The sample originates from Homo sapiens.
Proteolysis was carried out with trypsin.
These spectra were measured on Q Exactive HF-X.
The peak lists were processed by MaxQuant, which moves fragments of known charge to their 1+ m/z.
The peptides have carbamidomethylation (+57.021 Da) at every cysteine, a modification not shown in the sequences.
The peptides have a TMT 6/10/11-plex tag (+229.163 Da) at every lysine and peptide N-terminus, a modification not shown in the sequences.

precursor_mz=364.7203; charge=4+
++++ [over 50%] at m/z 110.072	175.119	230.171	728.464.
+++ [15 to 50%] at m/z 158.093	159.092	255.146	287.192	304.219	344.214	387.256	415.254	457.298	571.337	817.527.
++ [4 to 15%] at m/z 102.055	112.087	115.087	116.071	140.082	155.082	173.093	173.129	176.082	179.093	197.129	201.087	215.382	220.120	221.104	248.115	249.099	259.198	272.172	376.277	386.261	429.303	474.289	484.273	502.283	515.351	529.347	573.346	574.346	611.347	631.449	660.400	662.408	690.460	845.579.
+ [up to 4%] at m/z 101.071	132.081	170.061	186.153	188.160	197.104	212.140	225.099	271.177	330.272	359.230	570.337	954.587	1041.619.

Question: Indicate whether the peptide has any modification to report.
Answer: Modifications to report: none.

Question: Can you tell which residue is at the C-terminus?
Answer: R, that is, arginine.

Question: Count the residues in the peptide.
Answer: The peptide is 8 residues long.

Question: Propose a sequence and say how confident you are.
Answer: GQSHWVKR (0.99)

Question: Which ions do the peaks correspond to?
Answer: y1 +R (175.119), y3 +VK (631.449), y4 +W (817.527), y5 +H (954.587), y6 +S (1041.619), b1 +G (287.192), b2 +Q (415.254), b3 +S (502.283), y1-NH3 (158.093), y2-NH3 (515.351), b3-H2O (484.273), a1 (259.198), a2 (387.256), a3 (474.289), internal-SH-CO (197.104), internal-SH (225.099), immonium Q (101.071), immonium H (110.072), immonium R-NH3 (112.087), immonium W (159.092), tag ion (230.171)

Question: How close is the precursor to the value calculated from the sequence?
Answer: +0.6 ppm, based on a calculated m/z of 364.7201.